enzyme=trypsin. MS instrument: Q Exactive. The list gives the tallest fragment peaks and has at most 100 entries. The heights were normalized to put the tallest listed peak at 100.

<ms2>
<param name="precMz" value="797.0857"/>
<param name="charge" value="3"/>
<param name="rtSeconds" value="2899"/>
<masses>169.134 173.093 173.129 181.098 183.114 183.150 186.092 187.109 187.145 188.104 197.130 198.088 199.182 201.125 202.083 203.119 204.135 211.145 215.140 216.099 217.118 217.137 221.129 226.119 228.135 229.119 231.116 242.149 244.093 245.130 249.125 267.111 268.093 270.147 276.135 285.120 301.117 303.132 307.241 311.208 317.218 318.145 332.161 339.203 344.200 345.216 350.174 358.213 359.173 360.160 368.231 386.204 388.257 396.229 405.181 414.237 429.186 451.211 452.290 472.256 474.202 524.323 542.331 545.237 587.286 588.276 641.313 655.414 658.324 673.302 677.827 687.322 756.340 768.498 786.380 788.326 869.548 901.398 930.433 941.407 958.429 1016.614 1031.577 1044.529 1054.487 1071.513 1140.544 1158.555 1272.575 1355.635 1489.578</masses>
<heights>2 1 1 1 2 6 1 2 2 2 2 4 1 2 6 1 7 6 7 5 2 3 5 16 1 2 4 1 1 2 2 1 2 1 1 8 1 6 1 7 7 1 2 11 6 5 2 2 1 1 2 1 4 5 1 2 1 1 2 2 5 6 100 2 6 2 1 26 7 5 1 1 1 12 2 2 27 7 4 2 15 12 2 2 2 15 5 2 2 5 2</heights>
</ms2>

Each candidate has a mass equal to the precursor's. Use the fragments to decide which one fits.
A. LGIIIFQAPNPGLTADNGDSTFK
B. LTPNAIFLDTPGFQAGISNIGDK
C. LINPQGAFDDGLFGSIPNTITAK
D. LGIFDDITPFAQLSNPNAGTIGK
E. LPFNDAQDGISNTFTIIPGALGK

Pick E, LPFNDAQDGISNTFTIIPGALGK.

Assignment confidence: 99%
Fragment ions:
173.129 internal IS-CO
183.114 internal IS-H2O
183.150 a2
187.109 y2-NH3
187.145 internal TI-CO
188.104 internal NT-CO
197.130 internal TI-H2O
198.088 internal NT-H2O
201.125 internal IS
202.083 internal SN
204.135 y2
211.145 b2
215.140 internal TI
216.099 internal NT
221.129 internal TF-CO
226.119 internal PGA
231.116 internal TF-H2O
242.149 internal GAL
244.093 internal QD
245.130 internal PF
249.125 internal TF
285.120 internal SNT-H2O
301.117 internal NDA
303.132 internal SNT
317.218 y3
332.161 internal TFT-H2O
339.203 internal IPGA
350.174 internal TFT
358.213 b3
359.173 internal PFN
388.257 y4
472.256 b4
474.202 internal PFND
542.331 y6
545.237 internal PFNDA
587.286 b5
655.414 y7
658.324 b6
768.498 y8
786.380 b7
869.548 y9
901.398 b8
930.433 a9
941.407 b9-NH3
958.429 b9
1016.614 y10
1054.487 b10-NH3
1071.513 b10
1140.544 b11-H2O
1158.555 b11
1272.575 b12
1355.635 b13-H2O